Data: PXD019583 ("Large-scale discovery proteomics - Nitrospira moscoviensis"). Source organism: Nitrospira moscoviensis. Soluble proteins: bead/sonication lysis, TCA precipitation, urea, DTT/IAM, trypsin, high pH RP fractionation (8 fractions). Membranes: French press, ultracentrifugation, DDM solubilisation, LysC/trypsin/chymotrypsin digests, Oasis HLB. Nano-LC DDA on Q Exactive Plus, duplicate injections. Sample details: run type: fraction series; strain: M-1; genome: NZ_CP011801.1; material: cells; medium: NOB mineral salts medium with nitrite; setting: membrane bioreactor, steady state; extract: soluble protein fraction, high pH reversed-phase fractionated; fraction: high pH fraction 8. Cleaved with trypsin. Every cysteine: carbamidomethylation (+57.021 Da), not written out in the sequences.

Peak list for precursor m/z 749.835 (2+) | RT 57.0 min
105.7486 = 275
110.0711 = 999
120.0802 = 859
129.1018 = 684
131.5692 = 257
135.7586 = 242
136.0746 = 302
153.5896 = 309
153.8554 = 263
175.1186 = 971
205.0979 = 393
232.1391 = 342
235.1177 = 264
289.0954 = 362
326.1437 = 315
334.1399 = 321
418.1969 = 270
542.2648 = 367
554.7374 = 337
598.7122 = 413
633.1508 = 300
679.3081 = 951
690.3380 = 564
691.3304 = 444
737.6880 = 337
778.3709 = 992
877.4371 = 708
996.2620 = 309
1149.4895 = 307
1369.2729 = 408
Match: FGECQVVNFGEGR [99%]
Molecular formula: C64H95N19O21S
Monoisotopic mass: 1497.6671 Da
Matched intensity: 44%
Residues whose order the peaks leave open: F1-G2, C4-Q5, N8-F9, G10-E11
Marked peaks: 175.1186 = y1 | 232.1391 = y2 | 418.1969 = y4 | 679.3081 = y6 | 778.3709 = y7 | 877.4371 = y8 | 205.0979 = b2 | 334.1399 = b3 | 289.0954 = int. CQ | 120.0802 = imm F